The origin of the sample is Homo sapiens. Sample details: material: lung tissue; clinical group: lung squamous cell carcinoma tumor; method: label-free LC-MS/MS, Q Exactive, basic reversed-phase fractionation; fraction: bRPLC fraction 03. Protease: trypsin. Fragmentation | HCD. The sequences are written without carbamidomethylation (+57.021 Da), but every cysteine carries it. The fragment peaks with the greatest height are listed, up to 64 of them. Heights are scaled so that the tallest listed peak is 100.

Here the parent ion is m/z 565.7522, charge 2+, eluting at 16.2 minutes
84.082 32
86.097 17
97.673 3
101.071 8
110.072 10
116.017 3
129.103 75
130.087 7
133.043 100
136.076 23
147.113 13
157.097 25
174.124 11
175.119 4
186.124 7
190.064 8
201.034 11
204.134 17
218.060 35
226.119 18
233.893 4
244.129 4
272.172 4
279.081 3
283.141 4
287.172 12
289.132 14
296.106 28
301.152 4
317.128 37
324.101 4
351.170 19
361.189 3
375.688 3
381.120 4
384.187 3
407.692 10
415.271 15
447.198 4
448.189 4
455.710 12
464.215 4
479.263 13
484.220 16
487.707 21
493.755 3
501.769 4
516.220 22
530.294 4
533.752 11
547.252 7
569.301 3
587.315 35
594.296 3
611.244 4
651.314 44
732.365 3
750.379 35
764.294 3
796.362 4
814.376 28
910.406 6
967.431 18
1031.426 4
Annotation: 147.113 is y1 +K, 204.134 is y2 +G, 351.170 is y3 +M[Oxidation], 479.263 is y4 +K, 594.296 is y5 +D, 651.314 is y6 +G, 814.376 is y7 +Y, 407.692 is y7++, 487.707 is y8++ +C, 1031.426 is y9 +G, 516.220 is y9++, 157.097 is b2 +VG, 317.128 is b3 +C, 130.087 is y1-NH3, 186.124 is y2-H2O, 287.172 is y3-CH4SO, 530.294 is y5-CH4SO, 587.315 is y6-CH4SO, 750.379 is y7-CH4SO, 796.362 is y7-H2O, 910.406 is y8-CH4SO, 455.710 is y8-CH4SO++, 967.431 is y9-CH4SO, 484.220 is y9-CH4SO++, 129.103 is a2, 289.132 is a3, 533.752 is p-CH4SO++, 190.064 is internal GC-CO, 218.060 is internal GC, 244.129 is internal DK, 296.106 is internal CY-CO, 301.152 is internal GDK, 324.101 is internal CY, 381.120 is internal GCY, 448.189 is internal GDKM[Oxidation], 464.215 is internal YGDK, 84.082 is immonium K-NH3, 133.043 is immonium C(cam), 136.076 is immonium Y
Likeliest peptide: VGCYGDKM[Oxidation]GK
Chance of being right: 99%
Could also be: none found
PTMs: oxidation on M8
Chemical formula: C46H75N13O16S2
Mass error: +0.2 ppm
Share of listed intensity explained: 83%
Backbone bonds with an ion: 9 of 9
Source protein: Versican core protein (VCAN, P13611)